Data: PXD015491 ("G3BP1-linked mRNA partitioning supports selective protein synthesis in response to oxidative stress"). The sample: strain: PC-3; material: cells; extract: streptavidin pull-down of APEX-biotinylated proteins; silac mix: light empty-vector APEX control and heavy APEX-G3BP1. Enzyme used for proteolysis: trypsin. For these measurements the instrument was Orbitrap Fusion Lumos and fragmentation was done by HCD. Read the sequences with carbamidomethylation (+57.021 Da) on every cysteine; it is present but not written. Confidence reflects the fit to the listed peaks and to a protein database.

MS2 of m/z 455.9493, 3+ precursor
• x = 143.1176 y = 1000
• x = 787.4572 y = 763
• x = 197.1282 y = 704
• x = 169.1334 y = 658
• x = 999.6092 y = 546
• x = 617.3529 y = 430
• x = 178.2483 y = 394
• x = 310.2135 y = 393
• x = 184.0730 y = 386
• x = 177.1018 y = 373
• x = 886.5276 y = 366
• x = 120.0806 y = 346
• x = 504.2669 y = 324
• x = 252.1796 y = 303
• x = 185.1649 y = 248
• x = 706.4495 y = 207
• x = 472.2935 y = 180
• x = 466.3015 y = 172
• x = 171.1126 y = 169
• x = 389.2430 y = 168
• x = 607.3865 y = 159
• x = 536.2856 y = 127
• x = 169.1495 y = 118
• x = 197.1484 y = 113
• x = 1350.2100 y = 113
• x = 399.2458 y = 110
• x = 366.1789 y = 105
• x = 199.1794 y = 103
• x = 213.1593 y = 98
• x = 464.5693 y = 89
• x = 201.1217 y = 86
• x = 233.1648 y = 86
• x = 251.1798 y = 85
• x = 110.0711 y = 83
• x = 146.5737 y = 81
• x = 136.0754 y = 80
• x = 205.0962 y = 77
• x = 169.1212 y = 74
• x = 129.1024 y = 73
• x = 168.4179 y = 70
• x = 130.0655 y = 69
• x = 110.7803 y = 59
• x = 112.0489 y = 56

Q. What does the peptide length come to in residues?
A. Its length is 13 residues.

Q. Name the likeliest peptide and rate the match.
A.
1. GIPVLVGLLDHPK[Label:13C(6)15N(2)], probability 99%

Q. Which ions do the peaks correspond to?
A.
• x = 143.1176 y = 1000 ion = a2
• x = 787.4572 y = 763 ion = y7
• x = 197.1282 y = 704 ion = internal-PV
• x = 169.1334 y = 658 ion = internal-PV-CO
• x = 999.6092 y = 546 ion = y9
• x = 617.3529 y = 430 ion = y5
• x = 178.2483 y = 394 ion = none
• x = 310.2135 y = 393 ion = internal-IPV
• x = 184.0730 y = 386 ion = none
• x = 177.1018 y = 373 ion = none
• x = 886.5276 y = 366 ion = y8
• x = 120.0806 y = 346 ion = none
• x = 504.2669 y = 324 ion = y4
• x = 252.1796 y = 303 ion = y2
• x = 185.1649 y = 248 ion = internal-VL-CO
• x = 706.4495 y = 207 ion = none
• x = 472.2935 y = 180 ion = none
• x = 466.3015 y = 172 ion = internal-PVLVG
• x = 171.1126 y = 169 ion = b2
• x = 389.2430 y = 168 ion = y3
• x = 607.3865 y = 159 ion = none
• x = 536.2856 y = 127 ion = none
• x = 169.1495 y = 118 ion = none
• x = 197.1484 y = 113 ion = none
• x = 1350.2100 y = 113 ion = none
• x = 399.2458 y = 110 ion = y11+++
• x = 366.1789 y = 105 ion = internal-LDH
• x = 199.1794 y = 103 ion = none
• x = 213.1593 y = 98 ion = internal-VL
• x = 464.5693 y = 89 ion = none
• x = 201.1217 y = 86 ion = none
• x = 233.1648 y = 86 ion = none
• x = 251.1798 y = 85 ion = none
• x = 110.0711 y = 83 ion = Imm-H
• x = 146.5737 y = 81 ion = none
• x = 136.0754 y = 80 ion = none
• x = 205.0962 y = 77 ion = none
• x = 169.1212 y = 74 ion = none
• x = 129.1024 y = 73 ion = none
• x = 168.4179 y = 70 ion = none
• x = 130.0655 y = 69 ion = none
• x = 110.7803 y = 59 ion = none
• x = 112.0489 y = 56 ion = none